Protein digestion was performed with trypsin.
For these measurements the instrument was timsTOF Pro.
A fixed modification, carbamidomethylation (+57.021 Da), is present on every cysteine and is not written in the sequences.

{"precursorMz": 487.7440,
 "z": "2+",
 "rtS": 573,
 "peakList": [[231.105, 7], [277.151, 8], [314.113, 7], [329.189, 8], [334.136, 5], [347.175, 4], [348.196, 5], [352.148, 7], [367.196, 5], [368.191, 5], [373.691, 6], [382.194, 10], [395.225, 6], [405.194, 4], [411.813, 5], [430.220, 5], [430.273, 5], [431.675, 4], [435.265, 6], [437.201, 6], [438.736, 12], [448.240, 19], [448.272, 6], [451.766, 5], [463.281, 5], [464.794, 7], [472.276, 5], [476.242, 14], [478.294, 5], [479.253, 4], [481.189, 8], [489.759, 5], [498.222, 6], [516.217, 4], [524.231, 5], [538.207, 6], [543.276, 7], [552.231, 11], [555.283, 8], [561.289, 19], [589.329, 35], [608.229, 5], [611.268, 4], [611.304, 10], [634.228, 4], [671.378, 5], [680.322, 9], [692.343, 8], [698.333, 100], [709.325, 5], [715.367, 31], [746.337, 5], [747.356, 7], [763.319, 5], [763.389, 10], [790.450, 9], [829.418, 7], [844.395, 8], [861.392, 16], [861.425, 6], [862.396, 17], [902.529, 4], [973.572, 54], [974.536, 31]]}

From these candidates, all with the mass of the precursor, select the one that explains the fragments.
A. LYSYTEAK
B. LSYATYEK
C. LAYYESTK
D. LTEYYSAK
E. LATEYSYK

The answer is A.

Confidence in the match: very strong
Fragment matches: b2 = 277.151, internal SYT-H2O = 334.136, internal SYT = 352.148, y4 = 448.240, internal SYTE = 481.189, y5 = 611.304, y6-H2O = 680.322, y6 = 698.333, y7 = 861.392, y7 iso1 = 862.396